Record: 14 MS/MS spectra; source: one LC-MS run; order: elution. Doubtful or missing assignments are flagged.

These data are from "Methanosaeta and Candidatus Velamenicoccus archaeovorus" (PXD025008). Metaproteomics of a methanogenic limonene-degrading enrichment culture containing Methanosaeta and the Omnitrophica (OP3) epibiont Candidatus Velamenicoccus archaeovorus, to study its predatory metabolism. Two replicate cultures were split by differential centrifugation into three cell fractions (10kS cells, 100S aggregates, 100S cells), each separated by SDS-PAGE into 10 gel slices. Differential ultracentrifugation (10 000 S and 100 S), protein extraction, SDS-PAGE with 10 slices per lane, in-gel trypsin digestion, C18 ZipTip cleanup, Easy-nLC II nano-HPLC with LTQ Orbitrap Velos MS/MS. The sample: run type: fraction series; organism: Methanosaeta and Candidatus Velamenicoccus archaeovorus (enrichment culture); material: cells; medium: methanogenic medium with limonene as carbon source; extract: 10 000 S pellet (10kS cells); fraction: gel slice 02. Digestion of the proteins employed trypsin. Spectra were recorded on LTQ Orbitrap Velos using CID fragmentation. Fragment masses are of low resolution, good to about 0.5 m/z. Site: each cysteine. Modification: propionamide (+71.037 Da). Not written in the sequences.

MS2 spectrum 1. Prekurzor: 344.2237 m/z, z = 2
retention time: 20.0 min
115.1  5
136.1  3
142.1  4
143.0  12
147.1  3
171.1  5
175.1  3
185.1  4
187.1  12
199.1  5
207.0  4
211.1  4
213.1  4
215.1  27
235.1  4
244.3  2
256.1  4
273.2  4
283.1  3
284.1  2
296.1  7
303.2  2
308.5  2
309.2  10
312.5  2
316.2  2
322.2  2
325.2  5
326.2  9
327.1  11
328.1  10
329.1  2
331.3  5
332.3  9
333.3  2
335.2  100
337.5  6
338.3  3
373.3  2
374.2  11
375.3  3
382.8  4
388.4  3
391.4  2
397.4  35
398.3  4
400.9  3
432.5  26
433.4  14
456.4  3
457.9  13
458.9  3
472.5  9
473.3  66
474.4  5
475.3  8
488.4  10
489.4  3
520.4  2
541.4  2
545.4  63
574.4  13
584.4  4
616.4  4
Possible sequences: unidentified
Measured neutral mass: 686.433 Da

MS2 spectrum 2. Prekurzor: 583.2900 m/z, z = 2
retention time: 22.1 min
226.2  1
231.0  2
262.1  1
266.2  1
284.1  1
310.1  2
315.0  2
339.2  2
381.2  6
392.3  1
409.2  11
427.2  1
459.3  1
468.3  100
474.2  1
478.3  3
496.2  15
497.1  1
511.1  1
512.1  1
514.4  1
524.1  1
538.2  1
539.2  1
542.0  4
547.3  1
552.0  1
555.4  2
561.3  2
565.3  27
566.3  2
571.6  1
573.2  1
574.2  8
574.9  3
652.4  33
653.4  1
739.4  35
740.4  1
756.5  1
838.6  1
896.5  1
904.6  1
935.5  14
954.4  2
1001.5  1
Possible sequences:
  ETPVSPYSASK (prob. 0.99)
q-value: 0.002 | Measured neutral mass: 1164.565 Da
Fragment matches: y_5 = 555.4; y_6 = 652.4; y_7 = 739.4; y_9 = 935.5; y_9^2 = 468.3; b_4-18 = 409.2; b_5-18 = 496.2; precursor-18^2 = 574.2; b_5-18+i = 497.1; y_6+i = 653.4; y_7+i = 740.4

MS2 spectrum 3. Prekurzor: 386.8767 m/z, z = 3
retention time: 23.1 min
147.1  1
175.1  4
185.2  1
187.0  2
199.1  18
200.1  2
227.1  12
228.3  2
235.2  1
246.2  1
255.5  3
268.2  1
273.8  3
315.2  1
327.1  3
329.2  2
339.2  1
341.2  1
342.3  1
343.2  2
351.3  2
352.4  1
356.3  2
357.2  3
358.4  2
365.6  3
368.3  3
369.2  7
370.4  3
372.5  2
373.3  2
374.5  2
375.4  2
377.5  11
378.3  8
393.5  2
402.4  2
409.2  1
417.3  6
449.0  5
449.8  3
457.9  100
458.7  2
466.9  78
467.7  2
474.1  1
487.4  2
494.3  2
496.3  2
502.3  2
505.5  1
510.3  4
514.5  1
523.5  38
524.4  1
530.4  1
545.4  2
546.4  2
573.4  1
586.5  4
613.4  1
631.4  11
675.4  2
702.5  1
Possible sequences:
  LIEQEYHVK (prob. 0.90)
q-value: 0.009 | Measured neutral mass: 1157.608 Da
Fragment matches: y_4 = 546.4; y_4^2 = 273.8; y_6^2 = 402.4; y_7^2 = 466.9; y_8^2 = 523.5; b_2 = 227.1; a_2 = 199.1

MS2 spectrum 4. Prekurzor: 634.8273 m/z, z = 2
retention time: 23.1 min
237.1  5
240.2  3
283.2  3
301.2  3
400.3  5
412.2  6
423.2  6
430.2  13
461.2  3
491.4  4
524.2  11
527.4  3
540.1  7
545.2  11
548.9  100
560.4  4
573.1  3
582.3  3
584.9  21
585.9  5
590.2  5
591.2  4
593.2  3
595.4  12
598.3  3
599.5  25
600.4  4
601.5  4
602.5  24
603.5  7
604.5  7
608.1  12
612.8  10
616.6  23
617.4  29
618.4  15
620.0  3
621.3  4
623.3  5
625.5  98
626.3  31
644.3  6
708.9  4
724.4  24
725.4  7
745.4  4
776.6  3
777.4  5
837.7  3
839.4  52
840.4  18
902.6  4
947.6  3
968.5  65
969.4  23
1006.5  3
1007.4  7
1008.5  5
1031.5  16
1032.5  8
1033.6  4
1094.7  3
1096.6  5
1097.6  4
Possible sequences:
  ATKEDVTTTFR (prob. 0.99)
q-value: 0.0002 | Measured neutral mass: 1267.640 Da
Fragment matches: y_3 = 423.2; y_4 = 524.2; y_6 = 724.4; y_7 = 839.4; y_8 = 968.5; y_9 = 1096.6; y_9^2 = 548.9; y_10^2 = 599.5; b_3 = 301.2; b_4 = 430.2; b_5 = 545.2; b_6 = 644.3; b_7 = 745.4; b_9 = 947.6; b_10 = 1094.7; b_3-18 = 283.2; b_4-18 = 412.2; y_6+i = 725.4; y_7+i = 840.4; y_8+i = 969.4; y_9+i = 1097.6

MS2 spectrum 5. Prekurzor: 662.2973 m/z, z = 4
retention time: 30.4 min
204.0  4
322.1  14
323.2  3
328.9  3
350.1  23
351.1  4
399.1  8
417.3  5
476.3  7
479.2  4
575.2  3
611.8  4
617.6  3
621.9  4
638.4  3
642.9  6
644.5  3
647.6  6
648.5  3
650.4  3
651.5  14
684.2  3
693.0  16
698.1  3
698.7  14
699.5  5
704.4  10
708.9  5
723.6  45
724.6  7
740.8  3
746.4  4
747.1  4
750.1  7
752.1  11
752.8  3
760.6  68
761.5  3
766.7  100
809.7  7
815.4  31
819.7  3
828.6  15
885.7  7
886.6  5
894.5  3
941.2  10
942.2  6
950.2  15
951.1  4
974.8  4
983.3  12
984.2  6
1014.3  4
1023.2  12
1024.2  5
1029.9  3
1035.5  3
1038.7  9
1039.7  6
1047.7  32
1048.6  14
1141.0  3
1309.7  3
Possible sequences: no confident match
Measured neutral mass: 2645.160 Da

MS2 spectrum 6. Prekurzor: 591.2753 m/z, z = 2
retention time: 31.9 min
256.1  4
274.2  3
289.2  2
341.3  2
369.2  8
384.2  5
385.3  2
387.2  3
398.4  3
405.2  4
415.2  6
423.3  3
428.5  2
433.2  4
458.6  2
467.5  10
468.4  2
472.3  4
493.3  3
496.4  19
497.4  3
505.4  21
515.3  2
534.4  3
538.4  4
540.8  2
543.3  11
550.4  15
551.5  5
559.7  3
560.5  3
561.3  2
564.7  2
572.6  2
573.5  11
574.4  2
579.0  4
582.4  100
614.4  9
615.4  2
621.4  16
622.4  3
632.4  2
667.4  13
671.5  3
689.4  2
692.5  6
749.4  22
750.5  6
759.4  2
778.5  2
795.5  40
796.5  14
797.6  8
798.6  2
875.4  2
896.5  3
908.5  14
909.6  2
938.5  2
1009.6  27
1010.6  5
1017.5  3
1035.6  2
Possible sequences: unidentified
Measured neutral mass: 1180.536 Da

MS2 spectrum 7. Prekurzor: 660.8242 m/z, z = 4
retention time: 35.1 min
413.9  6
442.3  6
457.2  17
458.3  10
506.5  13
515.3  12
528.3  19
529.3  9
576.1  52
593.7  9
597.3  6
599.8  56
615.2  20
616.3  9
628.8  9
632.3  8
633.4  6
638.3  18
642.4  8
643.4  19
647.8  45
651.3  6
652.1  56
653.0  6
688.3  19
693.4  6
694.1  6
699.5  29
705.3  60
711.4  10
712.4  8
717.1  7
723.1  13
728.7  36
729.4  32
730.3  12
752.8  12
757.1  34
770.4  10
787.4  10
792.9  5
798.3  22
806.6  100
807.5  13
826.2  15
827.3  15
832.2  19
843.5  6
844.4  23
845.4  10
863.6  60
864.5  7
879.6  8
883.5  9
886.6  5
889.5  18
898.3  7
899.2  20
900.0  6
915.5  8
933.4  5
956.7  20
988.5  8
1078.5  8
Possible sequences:
  INKEDVAISVKEEGVNADNSAAHTE (prob. 0.99)
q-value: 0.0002 | Measured neutral mass: 2639.268 Da
Fragment matches: y_4 = 457.2; y_5 = 528.3; y_6 = 615.2; y_7 = 729.4; y_8 = 844.4; y_9 = 915.5; y_10^2 = 515.3; y_17^2 = 879.6; y_21^2 = 1078.5; b_6 = 699.5; b_7 = 770.4; b_8 = 883.5; b_8^2 = 442.3; b_13^2 = 728.7; b_14^2 = 757.1; b_15^2 = 806.6; b_16^2 = 863.6; b_16^3 = 576.1; b_17^2 = 899.2; b_18^2 = 956.7; b_20^3 = 705.3; y_6-18 = 597.3; y_7-18 = 711.4; y_9-17 = 898.3; b_17^3 or b_11^2 = 599.8; y_5+i = 529.3; y_6+i = 616.3; y_7+i = 730.3; y_8+i = 845.4

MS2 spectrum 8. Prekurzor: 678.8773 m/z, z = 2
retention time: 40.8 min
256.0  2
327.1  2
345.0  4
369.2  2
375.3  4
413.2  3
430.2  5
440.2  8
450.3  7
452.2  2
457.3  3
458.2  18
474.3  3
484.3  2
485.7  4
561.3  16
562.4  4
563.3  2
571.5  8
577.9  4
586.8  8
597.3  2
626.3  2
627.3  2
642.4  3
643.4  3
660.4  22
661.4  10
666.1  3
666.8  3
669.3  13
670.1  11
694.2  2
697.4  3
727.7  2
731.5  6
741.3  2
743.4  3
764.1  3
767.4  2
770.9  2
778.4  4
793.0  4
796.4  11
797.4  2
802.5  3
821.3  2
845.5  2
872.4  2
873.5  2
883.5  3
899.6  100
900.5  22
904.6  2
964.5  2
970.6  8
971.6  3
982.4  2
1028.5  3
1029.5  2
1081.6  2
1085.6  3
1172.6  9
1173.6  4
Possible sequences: unknown
Measured neutral mass: 1355.740 Da

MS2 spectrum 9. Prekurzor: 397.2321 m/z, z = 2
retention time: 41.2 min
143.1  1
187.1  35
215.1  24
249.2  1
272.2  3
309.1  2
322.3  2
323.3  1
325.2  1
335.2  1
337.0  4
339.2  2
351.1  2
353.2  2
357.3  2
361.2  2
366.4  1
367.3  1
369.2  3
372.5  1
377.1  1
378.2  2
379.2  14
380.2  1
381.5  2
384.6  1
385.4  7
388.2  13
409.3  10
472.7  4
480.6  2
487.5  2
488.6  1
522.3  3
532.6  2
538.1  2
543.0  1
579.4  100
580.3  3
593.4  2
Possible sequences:
  TLGLSFR (prob. 0.70)
Measured neutral mass: 792.450 Da
Fragment matches: y_3 = 409.3; y_4 = 522.3; y_5 = 579.4; b_2 = 215.1; b_3 = 272.2; b_4 = 385.4; a_2 = 187.1; a_4 = 357.3; precursor-18^2 = 388.2; y_5+i = 580.3

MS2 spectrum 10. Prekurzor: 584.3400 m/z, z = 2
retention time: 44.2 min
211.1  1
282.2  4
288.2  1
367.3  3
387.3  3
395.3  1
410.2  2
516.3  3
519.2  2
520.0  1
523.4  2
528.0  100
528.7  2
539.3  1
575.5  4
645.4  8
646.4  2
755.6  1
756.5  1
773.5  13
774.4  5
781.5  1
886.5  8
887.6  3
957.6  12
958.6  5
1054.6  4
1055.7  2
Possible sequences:
  IPALQEEVLR (prob. 0.99)
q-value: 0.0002 | Measured neutral mass: 1166.665 Da
Fragment matches: y_2 = 288.2; y_3 = 387.3; y_4 = 516.3; y_5 = 645.4; y_6 = 773.5; y_7 = 886.5; y_8 = 957.6; y_9 = 1054.6; y_9^2 = 528.0; b_3 = 282.2; b_4 = 395.3; b_5 = 523.4; b_7 = 781.5; a_4 = 367.3; precursor-18^2 = 575.5; y_5+i = 646.4; y_6+i = 774.4; y_7+i = 887.6; y_8+i = 958.6; y_9+i = 1055.7

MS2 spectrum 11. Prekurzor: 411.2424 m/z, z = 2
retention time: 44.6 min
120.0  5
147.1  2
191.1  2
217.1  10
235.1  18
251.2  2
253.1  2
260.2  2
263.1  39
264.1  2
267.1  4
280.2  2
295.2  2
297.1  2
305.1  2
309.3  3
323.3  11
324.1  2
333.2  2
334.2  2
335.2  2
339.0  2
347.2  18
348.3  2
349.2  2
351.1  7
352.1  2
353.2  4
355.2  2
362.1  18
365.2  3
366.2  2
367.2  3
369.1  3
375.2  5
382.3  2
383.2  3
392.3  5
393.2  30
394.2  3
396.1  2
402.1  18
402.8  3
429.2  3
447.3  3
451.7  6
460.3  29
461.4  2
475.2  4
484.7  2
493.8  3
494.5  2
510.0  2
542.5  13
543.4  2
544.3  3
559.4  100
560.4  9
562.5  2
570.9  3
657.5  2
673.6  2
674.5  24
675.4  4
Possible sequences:
  FDVISIK (prob. 0.99)
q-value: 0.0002 | Measured neutral mass: 820.470 Da
Fragment matches: y_1 = 147.1; y_3 = 347.2; y_4 = 460.3; y_5 = 559.4; y_5^2 = 280.2; y_6 = 674.5; b_2 = 263.1; b_3 = 362.1; b_4 = 475.2; y_5-17 = 542.5; b_5-18 = 544.3; a_2 = 235.1; a_4 = 447.3; precursor-18^2 = 402.1; y_4+i = 461.4; y_5-17+i = 543.4; y_5+i = 560.4

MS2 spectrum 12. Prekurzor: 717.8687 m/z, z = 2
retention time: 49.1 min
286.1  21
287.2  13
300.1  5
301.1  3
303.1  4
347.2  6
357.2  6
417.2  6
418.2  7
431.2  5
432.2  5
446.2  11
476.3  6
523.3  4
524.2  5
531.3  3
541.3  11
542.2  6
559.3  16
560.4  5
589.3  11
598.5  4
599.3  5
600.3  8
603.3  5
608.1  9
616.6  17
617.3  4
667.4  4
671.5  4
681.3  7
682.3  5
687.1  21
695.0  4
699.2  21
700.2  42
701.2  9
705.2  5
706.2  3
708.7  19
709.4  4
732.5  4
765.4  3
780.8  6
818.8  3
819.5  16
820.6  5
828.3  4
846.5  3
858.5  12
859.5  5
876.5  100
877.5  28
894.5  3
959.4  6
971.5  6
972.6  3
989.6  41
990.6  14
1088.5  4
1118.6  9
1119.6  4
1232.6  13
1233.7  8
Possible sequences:
  TTNELGTELESLK (prob. 0.99)
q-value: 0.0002 | Measured neutral mass: 1433.723 Da
Fragment matches: y_3 = 347.2; y_4 = 476.3; y_5 = 589.3; y_7 = 819.5; y_8 = 876.5; y_9 = 989.6; y_10 = 1118.6; y_11 = 1232.6; y_12^2 = 667.4; b_4 = 446.2; b_5 = 559.3; b_8 = 846.5; b_9 = 959.4; b_10 = 1088.5; y_8-18 = 858.5; y_9-18 = 971.5; y_11-18^2 = 608.1; b_3-17 = 300.1; b_5-18 = 541.3; b_6-17 = 599.3; b_7-18 = 699.2; b_8-18 = 828.3; a_4 = 418.2; a_5 = 531.3; precursor-18^2 = 708.7; b_5+i = 560.4; y_7+i = 820.6; y_8+i = 877.5; y_9-18+i = 972.6; y_9+i = 990.6; y_10+i = 1119.6; y_11+i = 1233.7

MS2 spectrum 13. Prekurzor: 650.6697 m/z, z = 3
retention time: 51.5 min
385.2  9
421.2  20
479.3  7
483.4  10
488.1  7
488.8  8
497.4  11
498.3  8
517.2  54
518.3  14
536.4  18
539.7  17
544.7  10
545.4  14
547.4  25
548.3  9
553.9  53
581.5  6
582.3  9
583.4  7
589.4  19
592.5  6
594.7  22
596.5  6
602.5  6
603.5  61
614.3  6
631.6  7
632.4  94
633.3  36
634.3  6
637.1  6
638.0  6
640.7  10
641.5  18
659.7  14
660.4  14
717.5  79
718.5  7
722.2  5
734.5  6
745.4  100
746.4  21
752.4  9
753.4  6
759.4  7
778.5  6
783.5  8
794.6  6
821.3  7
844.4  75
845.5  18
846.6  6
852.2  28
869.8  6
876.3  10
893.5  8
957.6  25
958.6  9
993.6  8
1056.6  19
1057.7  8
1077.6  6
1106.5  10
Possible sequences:
  AGKQPYNSFLVLDPGDTK (prob. 0.99)
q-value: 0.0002 | Measured neutral mass: 1948.987 Da
Fragment matches: y_5 = 517.2; y_6 = 632.4; y_7 = 745.4; y_8 = 844.4; y_9 = 957.6; y_9^2 = 479.3; y_11^2 = 596.5; y_14^2 = 783.5; b_4 = 385.2; b_7 = 759.4; b_9^2 = 497.4; b_10 = 1106.5; b_10^2 = 553.9; b_11^2 = 603.5; b_13^2 = 717.5; b_15^2 = 794.6; b_16^2 = 852.2; y_6-18 = 614.3; b_17-18^2 = 893.5; y_5+i = 518.3; y_6+i = 633.3; y_7+i = 746.4; y_8+i = 845.5; y_9+i = 958.6

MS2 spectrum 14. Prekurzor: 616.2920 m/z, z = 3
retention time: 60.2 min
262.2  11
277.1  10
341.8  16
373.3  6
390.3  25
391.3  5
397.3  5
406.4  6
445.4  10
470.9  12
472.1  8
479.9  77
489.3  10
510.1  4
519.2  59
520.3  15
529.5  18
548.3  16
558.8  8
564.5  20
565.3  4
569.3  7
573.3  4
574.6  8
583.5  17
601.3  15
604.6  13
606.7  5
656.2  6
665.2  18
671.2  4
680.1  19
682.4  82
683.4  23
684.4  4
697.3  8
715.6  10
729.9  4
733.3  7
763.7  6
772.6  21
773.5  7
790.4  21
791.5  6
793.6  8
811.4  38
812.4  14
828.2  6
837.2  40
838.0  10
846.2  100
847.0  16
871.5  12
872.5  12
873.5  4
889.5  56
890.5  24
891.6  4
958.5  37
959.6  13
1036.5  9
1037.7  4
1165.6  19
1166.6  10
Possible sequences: unassigned
Measured neutral mass: 1845.854 Da